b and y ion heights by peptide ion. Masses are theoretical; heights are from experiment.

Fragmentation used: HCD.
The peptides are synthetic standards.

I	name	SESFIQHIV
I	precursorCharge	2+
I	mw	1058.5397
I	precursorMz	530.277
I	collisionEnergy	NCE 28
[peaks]
118.086 (14) "y1+"
217.082 (100) "b2+"
231.170 (7) "y2+"
304.114 (19) "b3+"
368.229 (36) "y3+"
378.724 (5) "y6++"
422.240 (4) "y7++"
451.182 (5) "b4+"
496.288 (24) "y4+"
609.372 (36) "y5+"
756.440 (22) "y6+"
829.384 (7) "b7+"
843.472 (85) "y7+"

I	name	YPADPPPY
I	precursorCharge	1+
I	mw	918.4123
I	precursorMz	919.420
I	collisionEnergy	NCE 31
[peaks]
261.123 (6) "b2+"
279.134 (35) "y2+"
332.160 (2) "b3+"
376.187 (85) "y3+"
447.187 (12) "b4+"
473.239 (100) "y4+"
544.240 (7) "b5+"
588.266 (3) "y5+"
641.293 (9) "b6+"
756.356 (3) "y7+"

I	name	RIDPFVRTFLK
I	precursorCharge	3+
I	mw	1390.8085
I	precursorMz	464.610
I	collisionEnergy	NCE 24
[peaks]
147.113 (10) "y1+"
385.219 (60) "b3+"
482.272 (2) "b4+"
493.283 (1) "b8++"
504.305 (100) "y8++"
566.817 (10) "b9++"
623.359 (39) "b10++"
629.341 (2) "b5+"
763.482 (2) "y6+"

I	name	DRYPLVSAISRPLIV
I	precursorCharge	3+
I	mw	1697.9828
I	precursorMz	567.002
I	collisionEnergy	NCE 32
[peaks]
118.086 (35) "y1+"
231.170 (15) "y2+"
266.629 (5) "b4++"
272.135 (3) "b2+"
372.706 (6) "b6++"
416.222 (11) "b7++"
435.199 (34) "b3+"
441.307 (6) "y4+"
551.798 (4) "b10++"
597.408 (10) "y5+"
629.849 (27) "b11++"
645.336 (100) "b5+"
684.440 (82) "y6+"
734.917 (97) "b13++"
744.404 (46) "b6+"
791.459 (63) "b14++"
797.524 (64) "y7+"
831.436 (18) "b7+"
868.561 (30) "y8+"
902.473 (32) "b8+"
955.594 (67) "y9+"
1054.662 (6) "y10+"

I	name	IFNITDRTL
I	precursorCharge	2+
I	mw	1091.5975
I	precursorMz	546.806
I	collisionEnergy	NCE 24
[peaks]
132.102 (2) "y1+"
261.160 (33) "b2+"
375.203 (34) "b3+"
389.251 (4) "y3+"
416.730 (4) "y7++"
481.259 (4) "b8++"
488.287 (7) "b4+"
490.264 (10) "y8++"
504.278 (10) "y4+"
589.334 (2) "b5+"
605.325 (60) "y5+"
718.409 (25) "y6+"
832.452 (100) "y7+"
860.462 (3) "b7+"
961.510 (2) "b8+"
979.521 (19) "y8+"

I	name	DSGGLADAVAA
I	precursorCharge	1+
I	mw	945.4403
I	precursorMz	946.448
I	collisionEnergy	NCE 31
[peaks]
203.066 (3) "b2+"
260.160 (5) "y3+"
317.109 (48) "b4+"
430.193 (54) "b5+"
501.230 (62) "b6+"
616.257 (42) "b7+"
687.294 (100) "b8+"
786.363 (27) "b9+"
857.400 (8) "b10+"